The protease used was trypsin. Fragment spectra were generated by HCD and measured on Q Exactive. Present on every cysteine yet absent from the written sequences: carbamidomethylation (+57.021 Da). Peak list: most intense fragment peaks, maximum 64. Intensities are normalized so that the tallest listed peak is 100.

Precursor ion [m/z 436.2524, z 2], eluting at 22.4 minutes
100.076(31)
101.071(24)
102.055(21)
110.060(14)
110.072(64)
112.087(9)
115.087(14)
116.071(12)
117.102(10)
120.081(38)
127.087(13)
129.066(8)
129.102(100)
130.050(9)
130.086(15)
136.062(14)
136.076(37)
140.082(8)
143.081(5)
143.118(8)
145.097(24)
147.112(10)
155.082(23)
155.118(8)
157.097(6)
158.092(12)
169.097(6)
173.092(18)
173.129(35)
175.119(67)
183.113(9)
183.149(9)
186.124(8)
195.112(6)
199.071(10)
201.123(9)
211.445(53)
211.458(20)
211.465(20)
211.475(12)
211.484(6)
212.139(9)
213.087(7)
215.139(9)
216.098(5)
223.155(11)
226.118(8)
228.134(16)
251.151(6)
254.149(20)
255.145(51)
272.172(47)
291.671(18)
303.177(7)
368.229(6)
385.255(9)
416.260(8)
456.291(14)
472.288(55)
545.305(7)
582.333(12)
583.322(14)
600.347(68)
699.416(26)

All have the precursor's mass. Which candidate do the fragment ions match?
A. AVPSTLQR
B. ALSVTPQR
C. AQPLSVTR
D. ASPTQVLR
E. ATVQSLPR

Choice E, ATVQSLPR. Matched b and y ions by option: 3 for A, 3 for B, 1 for C, 1 for D and 6 for E.

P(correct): 99%
Identified fragments: immonium Q (101.071), immonium R-NH3 (112.087), a2+ (145.097), b2-H2O+ (155.082), y1-NH3+ (158.092), b2+ (173.092), y1+ (175.119), y4-NH3++ (228.134), b3-H2O+ (254.149), y2-NH3+ (255.145), y2+ (272.172), y5-H2O++ (291.671), y3-NH3+ (368.229), y3+ (385.255), y4+ (472.288), y5-NH3+ (583.322), y6+ (699.416)